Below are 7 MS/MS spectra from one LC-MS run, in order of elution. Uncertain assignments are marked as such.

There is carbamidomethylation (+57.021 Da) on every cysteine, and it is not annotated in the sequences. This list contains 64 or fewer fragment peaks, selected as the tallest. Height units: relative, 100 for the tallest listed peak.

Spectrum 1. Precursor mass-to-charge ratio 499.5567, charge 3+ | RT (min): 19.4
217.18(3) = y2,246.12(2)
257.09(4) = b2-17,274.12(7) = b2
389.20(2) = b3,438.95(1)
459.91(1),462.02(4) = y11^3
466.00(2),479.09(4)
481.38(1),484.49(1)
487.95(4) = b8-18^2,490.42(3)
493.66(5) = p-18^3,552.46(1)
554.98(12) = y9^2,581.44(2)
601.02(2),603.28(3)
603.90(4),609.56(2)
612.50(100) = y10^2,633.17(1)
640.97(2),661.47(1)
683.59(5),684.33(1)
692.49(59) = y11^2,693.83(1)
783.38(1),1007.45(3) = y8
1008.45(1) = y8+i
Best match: LCDTMNEKCKPT
Match confidence: firm
Competing matches: none
Share of listed intensity explained: 83%
Source protein: Uromodulin (UMOD, P07911)
Termini: one end was not made by the enzyme
Order not fixed by the main ion series: M5-K10, P11-T12

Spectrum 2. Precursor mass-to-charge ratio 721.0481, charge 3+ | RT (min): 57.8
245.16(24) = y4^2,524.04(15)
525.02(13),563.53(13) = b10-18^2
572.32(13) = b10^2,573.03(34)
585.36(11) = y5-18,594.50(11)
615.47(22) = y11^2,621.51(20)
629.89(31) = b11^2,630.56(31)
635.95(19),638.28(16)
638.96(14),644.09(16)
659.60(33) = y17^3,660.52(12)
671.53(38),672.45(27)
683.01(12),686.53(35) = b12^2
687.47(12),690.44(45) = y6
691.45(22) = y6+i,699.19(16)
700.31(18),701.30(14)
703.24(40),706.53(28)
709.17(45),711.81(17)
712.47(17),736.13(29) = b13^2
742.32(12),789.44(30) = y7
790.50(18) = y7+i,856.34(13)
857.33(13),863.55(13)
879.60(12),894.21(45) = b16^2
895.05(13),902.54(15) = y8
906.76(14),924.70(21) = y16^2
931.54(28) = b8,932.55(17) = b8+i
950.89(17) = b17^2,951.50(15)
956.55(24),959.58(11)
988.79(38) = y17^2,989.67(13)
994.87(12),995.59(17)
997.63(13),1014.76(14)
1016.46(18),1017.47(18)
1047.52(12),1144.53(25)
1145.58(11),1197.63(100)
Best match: AIKERIGYPDDIVSNDNKL at M+1
Match confidence: firm
Competing matches: none
Share of listed intensity explained: 37%
Source protein: Neprilysin (MME, P08473)
Order not fixed by the main ion series: A1-I2, E4-Y8, P9-D10, S14-N15, K18-L19

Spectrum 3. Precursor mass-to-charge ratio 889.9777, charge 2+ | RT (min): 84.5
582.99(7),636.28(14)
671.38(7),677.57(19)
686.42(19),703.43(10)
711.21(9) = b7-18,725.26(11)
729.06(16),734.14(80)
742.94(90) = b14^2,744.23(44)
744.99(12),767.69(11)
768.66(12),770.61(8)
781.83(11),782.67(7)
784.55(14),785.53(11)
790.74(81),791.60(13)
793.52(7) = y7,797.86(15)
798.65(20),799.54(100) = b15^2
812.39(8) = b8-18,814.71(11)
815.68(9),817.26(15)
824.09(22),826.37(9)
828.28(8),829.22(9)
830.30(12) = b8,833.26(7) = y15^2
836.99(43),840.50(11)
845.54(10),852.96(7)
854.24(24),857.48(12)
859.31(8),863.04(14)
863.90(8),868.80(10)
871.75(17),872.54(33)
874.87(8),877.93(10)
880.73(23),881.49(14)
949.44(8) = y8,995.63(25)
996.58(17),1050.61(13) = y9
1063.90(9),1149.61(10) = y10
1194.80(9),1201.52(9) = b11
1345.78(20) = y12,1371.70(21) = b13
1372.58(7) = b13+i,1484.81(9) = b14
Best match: NTM[Oxidation]APVVTRNTGLILY
Match confidence: firm
Competing matches: none
Share of listed intensity explained: 28%
Source protein: FRAS1-related extracellular matrix protein 2 (FREM2, Q5SZK8)
Termini: one end was not made by the enzyme
Order not fixed by the main ion series: T2-A4, P5-V6, N10-T11, G12-L13

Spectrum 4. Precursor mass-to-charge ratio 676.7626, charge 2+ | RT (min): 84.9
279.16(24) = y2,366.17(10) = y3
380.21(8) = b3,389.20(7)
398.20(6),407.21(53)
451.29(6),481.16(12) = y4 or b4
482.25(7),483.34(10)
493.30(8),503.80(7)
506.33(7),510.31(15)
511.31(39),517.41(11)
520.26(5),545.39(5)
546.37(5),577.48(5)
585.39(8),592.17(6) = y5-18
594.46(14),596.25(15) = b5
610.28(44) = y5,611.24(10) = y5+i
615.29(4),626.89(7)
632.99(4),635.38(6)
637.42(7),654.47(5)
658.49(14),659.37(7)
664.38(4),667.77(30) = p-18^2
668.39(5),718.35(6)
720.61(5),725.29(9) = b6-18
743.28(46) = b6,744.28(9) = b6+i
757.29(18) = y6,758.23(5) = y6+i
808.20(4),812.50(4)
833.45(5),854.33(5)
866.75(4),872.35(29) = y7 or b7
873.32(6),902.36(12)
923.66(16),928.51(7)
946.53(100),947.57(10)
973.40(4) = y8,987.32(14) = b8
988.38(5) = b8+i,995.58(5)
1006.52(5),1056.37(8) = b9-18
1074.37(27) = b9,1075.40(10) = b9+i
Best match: TN[Deamidated]YTDFEDSPY
Match confidence: good
Competing matches: none
Share of listed intensity explained: 42%
Source protein: Tetraspanin-1 (TSPAN1, O60635)
Order not fixed by the main ion series: T1-Y3, T4-D5, E7-D8, P10-Y11

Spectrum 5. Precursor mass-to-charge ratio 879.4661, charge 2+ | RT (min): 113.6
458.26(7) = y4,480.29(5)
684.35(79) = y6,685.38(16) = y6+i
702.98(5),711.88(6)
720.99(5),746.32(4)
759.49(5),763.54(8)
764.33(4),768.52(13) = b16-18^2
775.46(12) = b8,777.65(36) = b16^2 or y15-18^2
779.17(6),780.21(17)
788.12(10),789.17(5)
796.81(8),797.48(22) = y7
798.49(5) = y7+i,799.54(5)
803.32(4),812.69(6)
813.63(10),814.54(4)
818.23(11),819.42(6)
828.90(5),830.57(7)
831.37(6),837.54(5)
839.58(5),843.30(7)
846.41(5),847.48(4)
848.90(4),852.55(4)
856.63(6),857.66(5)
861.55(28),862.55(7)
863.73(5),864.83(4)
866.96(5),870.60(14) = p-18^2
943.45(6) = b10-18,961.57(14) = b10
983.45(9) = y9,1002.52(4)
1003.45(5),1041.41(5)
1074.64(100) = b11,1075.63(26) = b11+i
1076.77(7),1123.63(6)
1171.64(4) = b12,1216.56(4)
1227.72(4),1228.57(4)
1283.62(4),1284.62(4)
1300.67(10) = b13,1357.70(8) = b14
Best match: SVHGPPTVSVLPEGPVW
Match confidence: firm
Competing matches: none
Share of listed intensity explained: 56%
Source protein: Basement membrane-specific heparan sulfate proteoglycan core protein (HSPG2, P98160)
Order not fixed by the main ion series: S1-V8, S9-V10, P15-W17

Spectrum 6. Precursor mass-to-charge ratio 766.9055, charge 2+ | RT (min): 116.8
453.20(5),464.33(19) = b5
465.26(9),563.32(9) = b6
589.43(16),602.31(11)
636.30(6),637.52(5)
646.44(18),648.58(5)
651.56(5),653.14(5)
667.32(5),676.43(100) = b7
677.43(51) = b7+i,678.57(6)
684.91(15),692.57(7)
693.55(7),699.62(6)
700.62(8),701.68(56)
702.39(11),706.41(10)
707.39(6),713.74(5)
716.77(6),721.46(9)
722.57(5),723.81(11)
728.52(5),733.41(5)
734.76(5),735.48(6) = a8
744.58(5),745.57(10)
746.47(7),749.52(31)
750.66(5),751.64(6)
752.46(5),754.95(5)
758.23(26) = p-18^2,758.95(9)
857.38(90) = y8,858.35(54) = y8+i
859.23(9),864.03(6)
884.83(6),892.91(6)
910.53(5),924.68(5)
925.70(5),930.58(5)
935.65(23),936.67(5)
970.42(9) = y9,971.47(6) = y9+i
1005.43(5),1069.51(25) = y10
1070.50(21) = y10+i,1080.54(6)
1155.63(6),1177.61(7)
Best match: LGPPVVISPSLSGM[Oxidation]Y
Match confidence: tentative
Competing matches: none

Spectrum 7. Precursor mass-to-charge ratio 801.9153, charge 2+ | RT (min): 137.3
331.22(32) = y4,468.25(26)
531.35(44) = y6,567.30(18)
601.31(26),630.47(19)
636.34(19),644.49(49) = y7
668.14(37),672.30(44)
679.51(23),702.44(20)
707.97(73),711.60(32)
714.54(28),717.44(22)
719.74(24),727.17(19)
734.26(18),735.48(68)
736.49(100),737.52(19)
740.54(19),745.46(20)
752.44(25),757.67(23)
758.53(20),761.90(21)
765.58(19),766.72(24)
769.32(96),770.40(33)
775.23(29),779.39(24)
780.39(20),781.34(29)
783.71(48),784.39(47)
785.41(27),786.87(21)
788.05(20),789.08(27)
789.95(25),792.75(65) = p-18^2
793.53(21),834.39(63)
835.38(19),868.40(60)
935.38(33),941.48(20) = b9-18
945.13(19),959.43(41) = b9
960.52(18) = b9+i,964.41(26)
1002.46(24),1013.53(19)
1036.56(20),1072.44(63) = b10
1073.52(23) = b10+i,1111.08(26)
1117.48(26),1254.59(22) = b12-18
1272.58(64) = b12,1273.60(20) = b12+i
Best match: TINN[Deamidated]ETGDIITVAAGL
Match confidence: tentative
Competing matches: TIN[Deamidated]NETGDIITVAAGL, speculative
Source protein: Cadherin-2 (CDH2, P19022)

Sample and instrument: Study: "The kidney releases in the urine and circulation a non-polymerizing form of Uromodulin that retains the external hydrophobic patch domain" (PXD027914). The biological material was derived from Homo sapiens. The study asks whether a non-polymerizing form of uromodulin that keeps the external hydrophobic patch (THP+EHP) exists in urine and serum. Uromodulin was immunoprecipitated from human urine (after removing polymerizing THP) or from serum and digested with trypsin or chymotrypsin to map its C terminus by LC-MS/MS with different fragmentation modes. Conditions of this sample: method: Orbitrap Fusion Lumos, chymotrypsin digest, CID. Protease used: chymotrypsin. Fragmentation: CID. Fragments were measured at unit resolution, so match them within 0.5 m/z.